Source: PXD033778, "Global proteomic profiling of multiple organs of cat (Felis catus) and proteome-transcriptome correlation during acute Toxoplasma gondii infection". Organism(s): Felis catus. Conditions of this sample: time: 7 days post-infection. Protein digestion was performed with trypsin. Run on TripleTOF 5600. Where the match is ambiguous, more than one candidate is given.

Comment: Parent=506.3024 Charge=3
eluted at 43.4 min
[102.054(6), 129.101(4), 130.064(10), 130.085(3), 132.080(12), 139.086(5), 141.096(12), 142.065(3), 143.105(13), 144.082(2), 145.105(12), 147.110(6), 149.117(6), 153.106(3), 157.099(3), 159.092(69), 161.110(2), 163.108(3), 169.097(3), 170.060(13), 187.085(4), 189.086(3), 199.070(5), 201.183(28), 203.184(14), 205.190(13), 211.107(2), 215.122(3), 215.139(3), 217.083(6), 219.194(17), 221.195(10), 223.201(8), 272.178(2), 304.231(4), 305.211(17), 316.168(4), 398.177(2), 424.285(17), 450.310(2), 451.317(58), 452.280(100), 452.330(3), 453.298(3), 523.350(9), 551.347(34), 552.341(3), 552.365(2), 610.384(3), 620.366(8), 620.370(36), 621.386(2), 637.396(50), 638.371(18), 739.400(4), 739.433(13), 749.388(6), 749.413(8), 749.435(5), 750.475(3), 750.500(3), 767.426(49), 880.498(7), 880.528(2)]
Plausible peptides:
1. (itraq8)-FVSELWK(itraq8), probability 0.99
Mods: an iTRAQ 8-plex tag on the N-terminus and an iTRAQ 8-plex tag on K7 | Formula: C59[13C]14H113N15[15N]2O17 | Calculated monoisotopic mass: 1515.8911 Da | Error: -3.8 ppm | Bond coverage: 6 of 6 | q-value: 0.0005 | From protein: Myosin-9 (MYH9, A0ABI7YXZ1) | Position in protein: 607-613 | Organism: Felis catus
Fragment assignments:
immonium E 102.054
immonium W 159.092
int. SE-CO 189.086
int. SE-H2O 199.070
int. SE 217.083
tag ion 305.211
a1 424.285
y1 451.317
b1 452.280
a2 523.350
b2 551.347
a3 610.384
b3-H2O 620.370
y2 637.396
b3 638.371
b4-H2O 749.413
y3 750.475
b4 767.426
b5 880.498